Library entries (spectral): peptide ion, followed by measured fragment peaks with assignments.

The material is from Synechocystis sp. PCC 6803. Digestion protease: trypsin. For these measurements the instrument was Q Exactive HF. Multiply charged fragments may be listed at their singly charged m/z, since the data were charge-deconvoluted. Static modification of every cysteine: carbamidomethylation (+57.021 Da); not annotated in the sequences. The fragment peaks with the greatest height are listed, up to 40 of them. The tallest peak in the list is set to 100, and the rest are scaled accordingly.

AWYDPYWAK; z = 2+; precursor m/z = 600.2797
120.081/9
123.081/14
129.102/13 = y1-H2O
130.065/10
130.086/5 = y1-NH3
132.081/43
133.086/18
134.993/23
136.076/22 = imm(Y)
147.112/5 = y1
157.133/15
159.091/13 = imm(W)
175.119/5
177.112/7
177.999/6
187.086/84
218.150/9 = y2
230.129/61 = a2
233.128/7 = int. PY-CO
248.034/6
258.123/82 = b2
261.123/14 = int. PY
292.063/5
323.906/11
341.917/9
369.919/6
371.915/7
376.150/10 = int. YDP
404.229/30 = y3
447.202/15 = int. PYW
474.303/5
518.239/12 = int. PYWA
633.267/4 = b5
664.345/100 = y5
705.642/5
725.293/5
760.395/5
779.371/15 = y6
796.329/5 = b6
942.434/50 = y7
Match confidence: 99%

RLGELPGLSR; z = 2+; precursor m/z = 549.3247
112.087/1 = imm(R-NH3)
157.108/2 = y1-H2O
158.092/1 = y1-NH3
175.119/6 = y1
215.420/2
225.171/1
245.124/2 = y2-NH3
246.038/2
418.112/1
456.256/4 = b4
462.138/6
477.161/2
507.172/8
512.283/1 = y5-NH3
529.309/2 = y5
540.319/2 = precursor-H2O²⁺
569.340/3 = b5
642.392/3 = y6
723.414/3 = b7
808.502/2 = a8
828.457/3 = y8
836.498/3 = b8
895.534/1 = a9
923.529/2 = b9
941.540/6 = y9
1038.594/2
1080.614/11
1097.641/100 = precursor
1098.370/14
Match confidence: 99%